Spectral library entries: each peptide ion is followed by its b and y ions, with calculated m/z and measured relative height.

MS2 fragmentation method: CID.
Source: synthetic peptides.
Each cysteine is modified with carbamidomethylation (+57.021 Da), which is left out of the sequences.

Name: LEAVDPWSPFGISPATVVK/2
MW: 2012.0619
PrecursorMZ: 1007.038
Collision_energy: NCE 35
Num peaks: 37
314.17 5 b(3)
345.25 2 y(3)
413.24 4 b(4)
446.30 4 y(4)
509.80 3 y(10)^2
517.33 4 y(5)
528.27 18 b(5)
558.33 3 y(11)^2
601.84 2 y(12)^2
614.39 23 y(6)
625.32 4 b(6)
694.88 5 y(13)^2
701.42 46 y(7)
743.41 28 y(14)^2
800.92 13 y(15)^2
811.40 25 b(7)
814.50 12 y(8)
850.46 8 y(16)^2
871.52 55 y(9)
885.97 21 y(17)^2
898.43 46 b(8)
950.50 10 y(18)^2
1018.59 8 y(10)
1115.65 100 y(11)
1142.55 11 b(10)
1199.57 4 b(11)
1202.68 41 y(12)
1312.66 47 b(12)
1388.76 7 y(13)
1399.69 22 b(13)
1485.81 68 y(14)
1567.78 3 b(15)
1600.84 24 y(15)
1668.83 3 b(16)
1767.90 8 b(17)
1770.94 1 y(17)
1866.96 7 b(18)

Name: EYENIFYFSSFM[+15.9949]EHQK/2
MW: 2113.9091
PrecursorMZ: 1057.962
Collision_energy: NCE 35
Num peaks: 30
412.23 5 y(3)
422.16 1 b(3)
536.20 4 b(4)
541.27 4 y(4)
649.28 12 b(5)
688.31 8 y(5)
733.82 8 y(11)^2
790.37 5 y(12)^2
796.35 13 b(6)
835.38 14 y(6)
847.39 20 y(13)^2
911.91 13 y(14)^2
920.88 2 b(14)^2
922.41 34 y(7)
959.41 11 b(7)
984.91 4 b(15)^2
993.44 20 y(15)^2
1009.44 66 y(8)
1106.48 9 b(8)
1156.51 71 y(9)
1193.52 5 b(9)
1280.55 2 b(10)
1319.57 71 y(10)
1427.62 2 b(11)
1466.64 100 y(11)
1579.72 6 y(12)
1693.77 2 y(13)
1703.69 2 b(13)
1822.81 4 y(14)
1840.75 7 b(14)

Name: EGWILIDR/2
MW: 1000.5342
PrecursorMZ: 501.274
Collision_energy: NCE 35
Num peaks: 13
175.12 5 y(1)
187.07 4 b(2)
290.15 83 y(2)
373.15 17 b(3)
403.23 76 y(3)
408.24 13 y(6)^2
486.23 13 b(4)
516.31 100 y(4)
599.32 10 b(5)
629.40 34 y(5)
712.40 5 b(6)
815.48 3 y(6)
827.43 2 b(7)

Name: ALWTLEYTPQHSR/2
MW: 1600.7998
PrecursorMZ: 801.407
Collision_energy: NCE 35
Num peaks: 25
262.15 7 y(2)
363.19 11 y(6)^2
371.21 7 b(3)
399.21 14 y(3)
444.72 2 y(7)^2
472.26 11 b(4)
509.24 5 y(8)^2
527.27 7 y(4)
565.78 5 y(9)^2
585.34 7 b(5)
616.31 18 y(10)^2
624.32 100 y(5)
670.84 9 b(11)^2
709.35 50 y(11)^2
714.38 16 b(6)
725.37 61 y(6)
765.89 20 y(12)^2
877.45 14 b(7)
888.43 68 y(7)
978.49 14 b(8)
1017.47 70 y(8)
1130.56 25 y(9)
1231.61 14 y(10)
1340.66 9 b(11)
1427.70 5 b(12)

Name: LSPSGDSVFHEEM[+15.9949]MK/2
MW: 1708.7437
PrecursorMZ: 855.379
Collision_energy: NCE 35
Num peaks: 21
425.19 1 y(3)
554.23 2 y(4)
557.26 1 b(6)
577.25 1 y(9)^2
663.28 2 y(11)^2
683.27 5 y(5)
706.79 1 y(12)^2
743.36 2 b(8)
755.32 100 y(13)^2
798.84 6 y(14)^2
820.33 8 y(6)
967.40 11 y(7)
1027.48 3 b(10)
1066.47 2 y(8)
1153.50 7 y(9)
1156.53 3 b(11)
1268.53 1 y(10)
1285.57 2 b(12)
1325.55 2 y(11)
1412.58 1 y(12)
1509.63 2 y(13)